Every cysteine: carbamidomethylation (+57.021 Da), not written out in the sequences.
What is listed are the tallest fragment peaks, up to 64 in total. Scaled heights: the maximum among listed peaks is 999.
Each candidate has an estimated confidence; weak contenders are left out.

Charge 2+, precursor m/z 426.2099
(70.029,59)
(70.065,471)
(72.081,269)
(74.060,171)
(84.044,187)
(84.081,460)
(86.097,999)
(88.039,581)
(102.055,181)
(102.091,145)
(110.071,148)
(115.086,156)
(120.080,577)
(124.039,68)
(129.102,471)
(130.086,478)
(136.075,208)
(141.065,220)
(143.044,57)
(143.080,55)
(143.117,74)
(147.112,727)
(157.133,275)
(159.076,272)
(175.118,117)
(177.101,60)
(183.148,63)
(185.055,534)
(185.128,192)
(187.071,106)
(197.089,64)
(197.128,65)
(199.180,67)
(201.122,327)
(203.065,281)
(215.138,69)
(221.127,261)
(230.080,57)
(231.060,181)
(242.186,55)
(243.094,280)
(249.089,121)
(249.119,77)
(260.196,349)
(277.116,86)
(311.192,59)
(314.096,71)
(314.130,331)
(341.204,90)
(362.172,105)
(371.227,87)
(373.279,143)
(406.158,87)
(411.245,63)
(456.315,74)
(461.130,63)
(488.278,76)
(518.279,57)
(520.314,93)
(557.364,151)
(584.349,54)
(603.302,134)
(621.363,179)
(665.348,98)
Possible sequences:
1. DDTM[+15.9949]LLK | very likely
Elemental formula: C35H62N8O14S; Monoisotopic mass: 850.4106 Da; Matched intensity: 44%; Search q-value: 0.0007; Source protein: 60 kDa heat shock protein, mitochondrial (hspd1, Q803B0); Position in protein: 353-359; Species: Danio rerio; Neutral mass: 850.405 Da
Peak identities: [(74.06, "imm T"), (84.08, "imm K-NH3"), (86.10, "imm L/I"), (88.04, "a1+"), (129.10, "y1-H2O+"), (130.09, "y1-NH3+"), (147.11, "y1+"), (203.07, "a2+"), (231.06, "b2+"), (242.19, "y2-H2O+"), (260.20, "y2+"), (314.10, "b3-H2O+"), (362.17, "internal-TM[+15.9949]L"), (373.28, "y3+"), (456.32, "y4-CH4SO+"), (461.13, "b4-H2O+"), (520.31, "y4+"), (557.36, "y5-CH4SO+"), (621.36, "y5+")]

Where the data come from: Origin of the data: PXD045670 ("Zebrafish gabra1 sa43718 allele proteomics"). Species sampled: Danio rerio. Recorded for this sample: material: whole brain homogenate. Proteins were subjected to digestion with trypsin. The instrument in this experiment was Q Exactive.